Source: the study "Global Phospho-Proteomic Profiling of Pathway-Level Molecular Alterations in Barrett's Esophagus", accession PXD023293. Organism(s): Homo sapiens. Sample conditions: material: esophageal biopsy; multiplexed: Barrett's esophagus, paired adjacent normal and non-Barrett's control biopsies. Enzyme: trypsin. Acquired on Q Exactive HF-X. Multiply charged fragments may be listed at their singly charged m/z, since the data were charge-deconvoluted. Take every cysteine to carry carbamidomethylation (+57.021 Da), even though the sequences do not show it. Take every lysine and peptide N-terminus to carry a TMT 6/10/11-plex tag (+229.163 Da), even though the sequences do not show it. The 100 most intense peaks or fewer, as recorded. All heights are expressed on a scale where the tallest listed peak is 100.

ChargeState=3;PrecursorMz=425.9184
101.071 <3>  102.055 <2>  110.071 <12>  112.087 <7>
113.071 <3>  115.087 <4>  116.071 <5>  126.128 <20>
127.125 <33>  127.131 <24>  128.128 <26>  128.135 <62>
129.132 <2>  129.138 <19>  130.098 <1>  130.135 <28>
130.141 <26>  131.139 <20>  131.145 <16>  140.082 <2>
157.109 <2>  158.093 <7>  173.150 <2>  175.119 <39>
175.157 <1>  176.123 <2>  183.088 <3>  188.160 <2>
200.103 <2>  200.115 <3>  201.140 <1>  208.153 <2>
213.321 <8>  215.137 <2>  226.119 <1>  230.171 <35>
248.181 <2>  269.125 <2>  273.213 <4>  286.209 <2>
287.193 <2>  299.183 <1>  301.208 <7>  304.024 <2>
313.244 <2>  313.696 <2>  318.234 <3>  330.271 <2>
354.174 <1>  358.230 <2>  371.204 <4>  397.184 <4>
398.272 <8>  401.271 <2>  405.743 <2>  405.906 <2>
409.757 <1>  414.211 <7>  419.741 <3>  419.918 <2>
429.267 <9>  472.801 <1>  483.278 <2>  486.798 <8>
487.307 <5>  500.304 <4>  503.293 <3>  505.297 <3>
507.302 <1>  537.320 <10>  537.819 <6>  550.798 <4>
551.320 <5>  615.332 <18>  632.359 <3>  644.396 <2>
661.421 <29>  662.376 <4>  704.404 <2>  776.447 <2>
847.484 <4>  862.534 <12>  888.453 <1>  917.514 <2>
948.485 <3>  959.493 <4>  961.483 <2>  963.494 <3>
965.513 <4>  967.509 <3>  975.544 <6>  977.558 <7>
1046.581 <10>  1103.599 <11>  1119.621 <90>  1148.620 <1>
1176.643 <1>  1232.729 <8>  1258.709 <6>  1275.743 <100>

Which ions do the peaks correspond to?
101.07	Q immonium
102.06	E immonium
112.09	R-NH3 immonium
126.13	reporter ion
127.13	reporter ion
127.13	reporter ion
128.13	reporter ion
128.14	reporter ion
129.13	reporter ion
129.14	reporter ion
130.14	reporter ion
130.14	reporter ion
131.14	reporter ion
131.15	reporter ion
157.11	y1-H2O
158.09	y1-NH3
175.12	y1
176.12	y1 13C
230.17	whole tag
273.21	a1
301.21	b1
401.27	a2
419.92	prec-H2O+++
429.27	b2
483.28	b3-NH3
486.80	b5++
500.30	b3
551.32	b6++
615.33	b4
644.40	y3-NH3
661.42	y3
776.45	y4
847.48	y5
975.54	y6
1275.74	prec

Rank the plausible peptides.
AQADKER
Probability correct: 99%

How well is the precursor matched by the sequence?
Using the theoretical m/z of 425.9189, one obtains an error of -1.2 ppm.